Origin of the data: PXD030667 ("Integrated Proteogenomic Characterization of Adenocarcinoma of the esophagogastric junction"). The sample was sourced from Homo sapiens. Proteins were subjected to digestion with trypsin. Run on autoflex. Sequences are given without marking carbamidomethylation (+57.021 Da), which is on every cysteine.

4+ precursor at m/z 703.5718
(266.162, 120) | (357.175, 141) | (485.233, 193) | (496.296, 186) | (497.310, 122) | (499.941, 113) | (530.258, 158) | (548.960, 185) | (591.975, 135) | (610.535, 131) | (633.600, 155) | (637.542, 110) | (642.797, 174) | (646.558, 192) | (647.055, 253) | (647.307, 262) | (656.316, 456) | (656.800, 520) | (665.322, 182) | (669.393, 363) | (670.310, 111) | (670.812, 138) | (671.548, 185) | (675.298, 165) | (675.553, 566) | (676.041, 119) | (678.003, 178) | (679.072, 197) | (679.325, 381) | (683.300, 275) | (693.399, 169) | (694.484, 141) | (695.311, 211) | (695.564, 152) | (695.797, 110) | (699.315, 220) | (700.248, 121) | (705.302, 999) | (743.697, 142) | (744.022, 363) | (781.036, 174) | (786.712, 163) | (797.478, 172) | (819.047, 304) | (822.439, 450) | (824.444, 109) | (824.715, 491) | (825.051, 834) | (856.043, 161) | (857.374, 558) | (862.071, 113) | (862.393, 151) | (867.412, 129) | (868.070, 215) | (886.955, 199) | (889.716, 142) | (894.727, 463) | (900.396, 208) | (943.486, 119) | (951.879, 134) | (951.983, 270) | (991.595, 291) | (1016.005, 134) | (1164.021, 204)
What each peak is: 669.393 (y6+); 797.478 (y7+); 991.595 (y9+); 496.296 (y9++); 693.399 (y12++); 822.439 (y14++); 886.955 (y15++); 1016.005 (y17++); 1164.021 (y19++); 819.047 (y20+++); 857.374 (y21+++); 675.298 (y22++++); 357.175 (b3+); 485.233 (b4+); 683.300 (b6-H3PO4+); 679.072 (prec-H3PO4++++); 699.315 (prec-NH3++++); 679.325 (prec-H3PO4++++ iso1)
Best candidate: IQDQS(+79.97)EEEEEEEKHPPKPAKPEK
Est. probability: 90%
Mods: phosphorylation on S5; Elemental formula: C116H184N31O48P; Calculated mass: 2810.2648 Da; Precursor mass error: -2.4 ppm; Explained intensity: 30%; Cleavages seen: 11 of 22; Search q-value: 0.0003; From protein: ATP-binding cassette sub-family F member 1 (ABCF1, Q8NE71); Taxon: Homo sapiens; Peptide ends: one end was not made by the enzyme; Order taken from the database: S5-E6, E12-H14, P18-K23